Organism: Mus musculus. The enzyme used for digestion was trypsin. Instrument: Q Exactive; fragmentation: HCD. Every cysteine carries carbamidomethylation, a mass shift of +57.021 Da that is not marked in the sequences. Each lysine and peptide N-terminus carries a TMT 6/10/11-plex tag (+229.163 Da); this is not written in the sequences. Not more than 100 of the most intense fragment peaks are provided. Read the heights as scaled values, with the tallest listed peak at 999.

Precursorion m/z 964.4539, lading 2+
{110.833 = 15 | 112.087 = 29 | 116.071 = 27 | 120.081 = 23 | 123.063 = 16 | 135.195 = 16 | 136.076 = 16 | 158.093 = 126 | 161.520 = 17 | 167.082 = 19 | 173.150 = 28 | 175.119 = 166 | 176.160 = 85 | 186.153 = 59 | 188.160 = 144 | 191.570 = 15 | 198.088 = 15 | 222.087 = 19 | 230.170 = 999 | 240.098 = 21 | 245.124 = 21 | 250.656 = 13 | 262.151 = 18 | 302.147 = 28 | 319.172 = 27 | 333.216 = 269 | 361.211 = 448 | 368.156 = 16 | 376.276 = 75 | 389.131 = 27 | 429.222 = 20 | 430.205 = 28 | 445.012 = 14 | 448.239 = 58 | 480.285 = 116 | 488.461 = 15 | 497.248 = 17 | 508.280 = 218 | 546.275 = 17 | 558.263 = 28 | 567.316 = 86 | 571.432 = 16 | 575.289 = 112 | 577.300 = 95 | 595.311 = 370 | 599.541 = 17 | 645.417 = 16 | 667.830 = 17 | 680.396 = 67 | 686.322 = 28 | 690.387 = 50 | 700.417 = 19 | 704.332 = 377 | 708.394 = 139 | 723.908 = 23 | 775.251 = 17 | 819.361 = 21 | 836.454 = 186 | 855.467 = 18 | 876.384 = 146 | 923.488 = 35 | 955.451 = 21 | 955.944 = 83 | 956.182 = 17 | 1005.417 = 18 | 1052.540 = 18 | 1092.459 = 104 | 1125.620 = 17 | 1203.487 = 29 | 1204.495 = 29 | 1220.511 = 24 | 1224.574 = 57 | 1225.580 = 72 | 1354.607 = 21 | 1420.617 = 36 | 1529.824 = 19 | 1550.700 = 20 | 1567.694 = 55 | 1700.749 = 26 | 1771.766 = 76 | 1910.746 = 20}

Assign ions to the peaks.
175.119 is y1 +R, 262.151 is y2 +S, 319.172 is y3 +G, 575.289 is y5 +QQ, 704.332 is y6 +E, 819.361 is y7 +D, 876.384 is y8 +G, 1005.417 is y9 +E, 1092.459 is y10 +S, 1220.511 is y11 +Q, 1420.617 is y13 +SL, 1567.694 is y14 +F, 361.211 is b1 +M, 508.280 is b2 +F, 595.311 is b3 +S, 708.394 is b4 +L, 836.454 is b5 +Q, 923.488 is b6 +S, 1052.540 is b7 +E, 1224.574 is b9 +GD, 158.093 is y1-NH3, 245.124 is y2-NH3, 302.147 is y3-NH3, 429.222 is y4-H2O, 430.205 is y4-NH3, 558.263 is y5-NH3, 686.322 is y6-H2O, 1203.487 is y11-NH3, 577.300 is b3-H2O, 690.387 is b4-H2O, 333.216 is a1, 480.285 is a2, 567.316 is a3, 680.396 is a4, 955.451 is p-H2O++, 955.944 is p-NH3++, 389.131 is SEGD internal, 112.087 is immonium R-NH3, 120.081 is immonium F, 230.170 is cleaved tag, 1204.495 is y11-NH3 13C, 1225.580 is b9 13C

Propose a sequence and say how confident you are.
- MFSLQSEGDEQQGSR (prob. 99%)